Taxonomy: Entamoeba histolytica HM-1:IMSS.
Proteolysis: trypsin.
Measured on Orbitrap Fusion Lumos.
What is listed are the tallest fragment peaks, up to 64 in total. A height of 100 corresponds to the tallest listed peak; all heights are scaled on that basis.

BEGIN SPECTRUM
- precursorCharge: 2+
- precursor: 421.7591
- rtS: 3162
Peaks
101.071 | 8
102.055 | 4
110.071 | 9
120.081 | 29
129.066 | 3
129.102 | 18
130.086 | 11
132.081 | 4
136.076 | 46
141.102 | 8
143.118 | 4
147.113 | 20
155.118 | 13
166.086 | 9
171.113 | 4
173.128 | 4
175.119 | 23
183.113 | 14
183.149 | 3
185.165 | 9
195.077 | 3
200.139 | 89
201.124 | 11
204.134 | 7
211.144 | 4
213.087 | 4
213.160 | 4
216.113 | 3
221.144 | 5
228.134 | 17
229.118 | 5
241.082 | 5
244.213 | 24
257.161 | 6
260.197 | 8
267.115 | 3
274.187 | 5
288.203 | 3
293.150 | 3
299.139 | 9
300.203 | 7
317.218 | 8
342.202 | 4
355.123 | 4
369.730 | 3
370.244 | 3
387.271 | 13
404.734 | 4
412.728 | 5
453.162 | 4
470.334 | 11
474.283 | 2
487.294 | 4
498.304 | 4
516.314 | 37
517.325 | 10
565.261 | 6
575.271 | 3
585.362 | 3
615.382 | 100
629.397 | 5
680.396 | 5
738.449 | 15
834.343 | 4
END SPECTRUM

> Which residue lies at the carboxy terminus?
Arginine (R).

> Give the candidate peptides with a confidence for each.
NIVELVR
ID confidence: 99%

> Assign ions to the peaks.
| m/z | ion |
|---|---|
| 102.055 | Imm-E |
| 175.119 | y1 |
| 185.165 | int. IV-CO |
| 200.139 | a2 |
| 201.124 | int. VE-CO |
| 213.160 | int. IV |
| 228.134 | b2 |
| 229.118 | int. VE |
| 257.161 | y2-NH3 |
| 274.187 | y2 |
| 342.202 | int. IVE |
| 370.244 | y3-NH3 |
| 387.271 | y3 |
| 498.304 | y4-H2O |
| 516.314 | y4 |
| 615.382 | y5 |